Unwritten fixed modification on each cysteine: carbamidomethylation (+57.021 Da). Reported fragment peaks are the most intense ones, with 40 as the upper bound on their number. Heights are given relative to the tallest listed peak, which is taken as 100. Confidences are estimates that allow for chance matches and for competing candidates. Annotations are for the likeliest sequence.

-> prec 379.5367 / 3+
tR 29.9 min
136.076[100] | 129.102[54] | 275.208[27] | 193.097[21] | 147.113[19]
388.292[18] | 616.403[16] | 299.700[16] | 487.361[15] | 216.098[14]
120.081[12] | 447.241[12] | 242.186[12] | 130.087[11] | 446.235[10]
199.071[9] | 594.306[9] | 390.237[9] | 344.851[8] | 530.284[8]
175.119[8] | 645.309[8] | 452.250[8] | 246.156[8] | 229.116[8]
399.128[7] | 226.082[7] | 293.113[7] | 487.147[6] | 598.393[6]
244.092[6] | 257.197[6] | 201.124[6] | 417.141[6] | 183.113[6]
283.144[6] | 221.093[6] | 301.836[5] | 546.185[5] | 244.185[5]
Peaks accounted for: 129.10 = y1-H2O, 130.09 = y1-NH3, 136.08 = immonium Y, 147.11 = y1, 193.10 = int GY-CO, 201.12 = int EV-CO, 216.10 = a2, 221.09 = int GY, 226.08 = b2-H2O, 229.12 = int EV, 242.19 = int IK, 244.09 = b2, 244.19 = y4^2, 257.20 = y2-H2O, 275.21 = y2, 293.11 = int YE, 299.70 = y5-H2O^2, 388.29 = y3, 390.24 = y6^2, 487.36 = y4, 598.39 = y5-H2O, 616.40 = y5
Peptide: NEGGYEVIKK, probability 99%
Mods: none | Molecular formula: C50H81N13O17 | Theoretical neutral mass: 1135.5873 Da | Precursor mass error: +0.8 ppm | Backbone bonds with an ion: 7 of 9 | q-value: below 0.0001 | From protein: Glutamine synthetase (gts1, A0A3Q7FXP7) | Position in protein: 259-268 | Species: Solanum lycopersicum | Observed mass: 1135.588 Da | Residues whose order the peaks leave open: N1-E2

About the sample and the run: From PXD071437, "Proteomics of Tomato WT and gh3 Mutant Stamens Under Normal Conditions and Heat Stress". organism=Solanum lycopersicum. Proteins were digested with trypsin. Source instrument: Q Exactive.